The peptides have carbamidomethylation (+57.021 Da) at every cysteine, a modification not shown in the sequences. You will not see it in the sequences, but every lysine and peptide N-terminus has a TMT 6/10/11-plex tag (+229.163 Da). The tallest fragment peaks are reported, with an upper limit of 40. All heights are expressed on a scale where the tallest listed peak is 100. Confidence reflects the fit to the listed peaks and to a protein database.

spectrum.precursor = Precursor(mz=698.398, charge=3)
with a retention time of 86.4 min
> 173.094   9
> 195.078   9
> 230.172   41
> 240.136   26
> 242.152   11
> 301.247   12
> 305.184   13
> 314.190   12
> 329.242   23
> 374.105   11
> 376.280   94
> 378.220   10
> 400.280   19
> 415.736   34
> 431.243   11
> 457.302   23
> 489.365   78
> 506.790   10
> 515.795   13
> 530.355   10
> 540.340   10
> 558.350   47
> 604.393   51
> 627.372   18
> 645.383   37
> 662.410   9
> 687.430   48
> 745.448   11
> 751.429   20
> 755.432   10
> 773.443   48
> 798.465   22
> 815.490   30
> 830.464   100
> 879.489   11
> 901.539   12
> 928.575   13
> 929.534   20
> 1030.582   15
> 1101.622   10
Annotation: [(376.28, "y1 +K"), (489.37, "y2 +I"), (604.39, "y3 +D"), (751.43, "y4 +M[Oxidation]"), (879.49, "y5 +Q"), (329.24, "b1 +V"), (400.28, "b2 +A"), (457.30, "b3 +G"), (558.35, "b4 +T"), (645.38, "b5 +S"), (773.44, "b6 +Q"), (830.46, "b7 +G"), (929.53, "b8 +V"), (1030.58, "b9 +T"), (1101.62, "b10 +A"), (687.43, "y4-CH4SO"), (815.49, "y5-CH4SO"), (431.24, "y5-H2O^2"), (928.58, "y6-CH4SO"), (540.34, "b4-H2O"), (627.37, "b5-H2O"), (755.43, "b6-H2O"), (301.25, "a1"), (530.36, "a4"), (745.45, "a6"), (901.54, "a8"), (173.09, "int. TA"), (242.15, "int. LQ"), (230.17, "intact tag")]
Proposed sequence: VAGTSQGVTALQM[Oxidation]DIK
Posterior probability: 99%
Modified residues: oxidation on M13
Chemical formula: C84[13C]8H159N21[15N]2O29S
Calculated monoisotopic mass: 2092.1604 Da
Source protein: Polyribonucleotide nucleotidyltransferase (pnp, B8FR00)
Protein positions: 500-515
Precursor neutral mass: 2092.172 Da
Residues whose order the peaks leave open: none

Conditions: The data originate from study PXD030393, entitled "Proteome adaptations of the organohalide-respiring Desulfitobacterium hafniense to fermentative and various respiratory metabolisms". The sample was obtained from Desulfitobacterium hafniense DCB-2. Conditions of this sample: strain: DCB-2; material: cells; extract: OFF-Gel peptide fraction; fraction: 07. Proteolysis: trypsin. Note that the data were acquired on Orbitrap Fusion Lumos with HCD fragmentation.